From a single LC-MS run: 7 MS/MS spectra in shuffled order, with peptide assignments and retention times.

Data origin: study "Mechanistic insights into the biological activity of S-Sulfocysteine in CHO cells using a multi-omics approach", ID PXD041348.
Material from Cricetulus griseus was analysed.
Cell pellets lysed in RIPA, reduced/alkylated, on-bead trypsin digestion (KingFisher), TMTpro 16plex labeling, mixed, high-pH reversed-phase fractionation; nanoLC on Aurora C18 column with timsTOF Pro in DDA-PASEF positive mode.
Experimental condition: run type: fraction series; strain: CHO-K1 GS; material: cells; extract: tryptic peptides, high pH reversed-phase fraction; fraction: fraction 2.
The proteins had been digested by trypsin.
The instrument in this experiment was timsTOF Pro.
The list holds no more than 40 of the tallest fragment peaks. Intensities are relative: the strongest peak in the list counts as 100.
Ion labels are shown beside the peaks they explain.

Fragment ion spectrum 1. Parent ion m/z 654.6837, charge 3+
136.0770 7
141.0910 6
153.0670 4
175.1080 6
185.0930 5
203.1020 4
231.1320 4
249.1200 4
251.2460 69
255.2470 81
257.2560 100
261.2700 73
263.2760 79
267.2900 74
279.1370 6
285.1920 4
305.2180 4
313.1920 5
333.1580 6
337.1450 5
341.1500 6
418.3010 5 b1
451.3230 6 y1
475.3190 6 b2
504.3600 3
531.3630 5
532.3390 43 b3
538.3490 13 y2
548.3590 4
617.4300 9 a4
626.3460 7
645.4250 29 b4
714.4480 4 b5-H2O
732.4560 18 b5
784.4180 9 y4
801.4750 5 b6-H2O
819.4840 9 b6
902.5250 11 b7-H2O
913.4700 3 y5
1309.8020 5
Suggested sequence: [TMTpro]-LGGISSTEEMDSK[TMTpro]
Confidence: 0.99
Retention time: 97.6 min

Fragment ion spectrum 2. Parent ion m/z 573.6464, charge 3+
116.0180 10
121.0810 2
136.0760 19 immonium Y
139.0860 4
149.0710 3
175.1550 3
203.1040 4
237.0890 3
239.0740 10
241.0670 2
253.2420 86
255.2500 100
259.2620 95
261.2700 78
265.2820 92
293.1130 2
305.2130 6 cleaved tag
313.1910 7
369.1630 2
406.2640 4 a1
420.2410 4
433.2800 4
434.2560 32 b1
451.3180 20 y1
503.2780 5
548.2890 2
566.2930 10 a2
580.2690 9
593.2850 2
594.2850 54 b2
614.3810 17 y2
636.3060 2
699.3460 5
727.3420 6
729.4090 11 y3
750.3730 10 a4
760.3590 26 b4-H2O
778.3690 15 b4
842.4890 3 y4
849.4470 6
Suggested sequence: [TMTpro]-EC[Carbamidomethyl]PSVLDYK[TMTpro]
Confidence: 0.99
Retention time: 98.3 min

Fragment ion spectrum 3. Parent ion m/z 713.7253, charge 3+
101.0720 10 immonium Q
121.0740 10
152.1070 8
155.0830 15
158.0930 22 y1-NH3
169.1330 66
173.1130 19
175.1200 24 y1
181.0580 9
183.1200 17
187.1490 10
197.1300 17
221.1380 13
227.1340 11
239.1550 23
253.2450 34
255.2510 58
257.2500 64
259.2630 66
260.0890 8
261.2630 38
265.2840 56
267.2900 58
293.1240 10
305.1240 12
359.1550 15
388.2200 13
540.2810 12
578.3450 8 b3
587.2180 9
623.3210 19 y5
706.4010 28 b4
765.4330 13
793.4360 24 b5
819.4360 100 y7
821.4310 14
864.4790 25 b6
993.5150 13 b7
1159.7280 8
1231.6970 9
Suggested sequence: [TMTpro]-TATQSAEITIPVTFEAR
Confidence: 0.99
Retention time: 127.3 min

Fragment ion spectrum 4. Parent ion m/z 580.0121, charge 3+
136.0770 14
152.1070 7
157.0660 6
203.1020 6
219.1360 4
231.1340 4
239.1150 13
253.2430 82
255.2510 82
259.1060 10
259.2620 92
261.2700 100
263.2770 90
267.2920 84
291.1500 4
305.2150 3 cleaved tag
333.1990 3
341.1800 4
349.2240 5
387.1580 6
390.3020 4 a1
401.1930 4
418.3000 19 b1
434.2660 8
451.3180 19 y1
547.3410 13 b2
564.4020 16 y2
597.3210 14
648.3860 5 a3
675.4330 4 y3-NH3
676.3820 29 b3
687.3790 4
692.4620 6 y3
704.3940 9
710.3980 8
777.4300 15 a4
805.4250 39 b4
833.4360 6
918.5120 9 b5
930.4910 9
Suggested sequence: [TMTpro]-LEEELQQLK[TMTpro]
Confidence: 0.99
Retention time: 128.2 min

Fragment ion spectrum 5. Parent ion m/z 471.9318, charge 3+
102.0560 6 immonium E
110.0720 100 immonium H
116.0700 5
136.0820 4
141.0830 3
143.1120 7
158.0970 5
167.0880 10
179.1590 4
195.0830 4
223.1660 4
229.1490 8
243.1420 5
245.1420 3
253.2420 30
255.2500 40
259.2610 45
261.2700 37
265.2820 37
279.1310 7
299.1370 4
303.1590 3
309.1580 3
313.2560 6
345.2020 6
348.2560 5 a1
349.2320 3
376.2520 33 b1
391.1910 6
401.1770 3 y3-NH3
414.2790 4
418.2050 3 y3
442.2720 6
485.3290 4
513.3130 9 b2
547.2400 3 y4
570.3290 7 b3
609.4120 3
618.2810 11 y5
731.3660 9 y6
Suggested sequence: [TMTpro]-AHGLLAEENR
Confidence: 0.99
Retention time: 50.9 min

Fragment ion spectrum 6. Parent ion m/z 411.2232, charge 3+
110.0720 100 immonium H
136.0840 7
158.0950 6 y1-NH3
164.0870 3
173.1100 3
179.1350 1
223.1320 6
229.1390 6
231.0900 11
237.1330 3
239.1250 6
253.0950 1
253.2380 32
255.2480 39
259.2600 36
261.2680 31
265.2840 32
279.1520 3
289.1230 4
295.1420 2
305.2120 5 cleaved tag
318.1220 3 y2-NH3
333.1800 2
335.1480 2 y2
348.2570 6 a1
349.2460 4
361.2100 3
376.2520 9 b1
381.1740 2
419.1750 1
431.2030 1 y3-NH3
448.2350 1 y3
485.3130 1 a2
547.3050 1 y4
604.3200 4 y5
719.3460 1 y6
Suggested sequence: [TMTpro]-AHDGVLC[Carbamidomethyl]R
Confidence: 0.99
Retention time: 36.7 min

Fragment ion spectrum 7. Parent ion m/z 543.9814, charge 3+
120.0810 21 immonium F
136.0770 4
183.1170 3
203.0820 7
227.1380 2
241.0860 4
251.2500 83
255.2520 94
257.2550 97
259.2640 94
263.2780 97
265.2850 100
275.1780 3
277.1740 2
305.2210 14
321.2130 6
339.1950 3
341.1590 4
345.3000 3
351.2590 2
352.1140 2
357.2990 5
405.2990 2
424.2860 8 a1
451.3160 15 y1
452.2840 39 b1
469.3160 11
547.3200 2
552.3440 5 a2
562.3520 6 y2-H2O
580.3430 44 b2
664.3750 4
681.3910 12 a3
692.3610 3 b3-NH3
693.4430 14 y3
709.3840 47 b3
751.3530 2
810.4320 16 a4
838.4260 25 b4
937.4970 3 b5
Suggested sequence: [TMTpro]-FQEEVLEK[TMTpro]
Confidence: 0.99
Retention time: 105.2 min